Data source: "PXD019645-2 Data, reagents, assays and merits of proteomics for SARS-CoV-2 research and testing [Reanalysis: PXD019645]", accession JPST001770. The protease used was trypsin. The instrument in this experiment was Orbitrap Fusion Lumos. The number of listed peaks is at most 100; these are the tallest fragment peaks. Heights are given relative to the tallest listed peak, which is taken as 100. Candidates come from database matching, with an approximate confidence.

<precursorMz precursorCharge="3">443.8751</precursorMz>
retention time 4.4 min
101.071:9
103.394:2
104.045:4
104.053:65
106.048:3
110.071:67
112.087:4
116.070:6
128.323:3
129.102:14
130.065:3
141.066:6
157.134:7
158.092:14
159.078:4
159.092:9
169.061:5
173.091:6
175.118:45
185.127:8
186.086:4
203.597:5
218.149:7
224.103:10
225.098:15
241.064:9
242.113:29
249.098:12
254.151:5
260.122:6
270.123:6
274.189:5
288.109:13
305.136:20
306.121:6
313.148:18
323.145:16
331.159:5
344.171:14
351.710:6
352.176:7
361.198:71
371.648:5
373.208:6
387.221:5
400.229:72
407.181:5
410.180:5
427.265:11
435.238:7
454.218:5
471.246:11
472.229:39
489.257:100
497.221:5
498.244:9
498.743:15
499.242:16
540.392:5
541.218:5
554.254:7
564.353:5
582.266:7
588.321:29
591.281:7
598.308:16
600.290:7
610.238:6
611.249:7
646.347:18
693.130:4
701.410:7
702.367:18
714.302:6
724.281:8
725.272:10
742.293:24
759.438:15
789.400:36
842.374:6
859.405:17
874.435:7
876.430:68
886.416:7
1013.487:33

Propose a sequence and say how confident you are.
#1 MGQHSSNVQWR: 0.99

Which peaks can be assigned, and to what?
175.118 = y1; 361.198 = y2; 489.257 = y3; 588.321 = y4; 702.367 = y5; 789.400 = y6; 876.430 = y7; 1013.487 = y8; 541.218 = b5; 742.293 = b7; 371.648 = b7^2; 158.092 = y1-NH3; 344.171 = y2-NH3; 471.246 = y3-H2O; 472.229 = y3-NH3; 859.405 = y7-NH3; 498.244 = y8-H2O^2; 610.238 = b6-H2O; 724.281 = b7-H2O; 725.272 = b7-NH3; 714.302 = a7; 186.086 = int. GQ; 225.098 = int. HS; 323.145 = int. GQH; 410.180 = int. GQHS; 101.071 = Q immonium; 104.053 = M immonium; 110.071 = H immonium; 112.087 = R-NH3 immonium; 159.092 = W immonium

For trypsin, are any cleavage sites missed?
No site was missed.

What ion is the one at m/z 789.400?
Identity of m/z 789.400: y6 - the last 6 residues (SNVQWR), charge 1+.

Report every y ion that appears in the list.
y1, y2, y3, y4, y5, y6, y7 and y8.